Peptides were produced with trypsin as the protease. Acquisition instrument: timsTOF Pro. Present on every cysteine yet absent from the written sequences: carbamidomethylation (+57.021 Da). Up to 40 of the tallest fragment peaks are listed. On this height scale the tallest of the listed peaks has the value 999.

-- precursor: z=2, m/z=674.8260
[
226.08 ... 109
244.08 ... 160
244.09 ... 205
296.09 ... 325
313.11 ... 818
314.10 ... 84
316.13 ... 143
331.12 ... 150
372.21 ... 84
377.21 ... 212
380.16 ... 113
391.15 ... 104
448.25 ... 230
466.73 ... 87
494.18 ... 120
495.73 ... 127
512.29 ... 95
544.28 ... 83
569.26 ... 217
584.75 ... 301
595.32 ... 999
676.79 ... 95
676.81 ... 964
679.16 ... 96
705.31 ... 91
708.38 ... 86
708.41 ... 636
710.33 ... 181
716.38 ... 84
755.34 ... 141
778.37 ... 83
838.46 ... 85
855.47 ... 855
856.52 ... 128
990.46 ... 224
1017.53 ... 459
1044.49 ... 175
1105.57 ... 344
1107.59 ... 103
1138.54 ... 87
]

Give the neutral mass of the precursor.
The calculation (m/z − 1.00728) × 2 returns 1347.637 Da.

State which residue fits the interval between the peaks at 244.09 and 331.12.
The observed gap, 87.03, agrees with the residue mass of serine (S), 87.03.

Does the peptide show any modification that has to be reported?
No, there is none to report.

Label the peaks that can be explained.
y3 +TTR: 377.21
y4 +A: 448.25
y5 +F: 595.32
y6 +L: 708.41
y7 +F: 855.47
y9 +SY: 1105.57
b2 +DQ: 244.09
b3 +S: 331.12
b4 +Y: 494.18
y9-H2O^2: 544.28
b2-H2O: 226.08
b3-H2O: 313.11
b3-NH3: 314.10

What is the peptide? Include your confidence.
DQSYFLFATTR, 99%

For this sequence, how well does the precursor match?
theoretical_mz=674.8302; error=-6.3 ppm.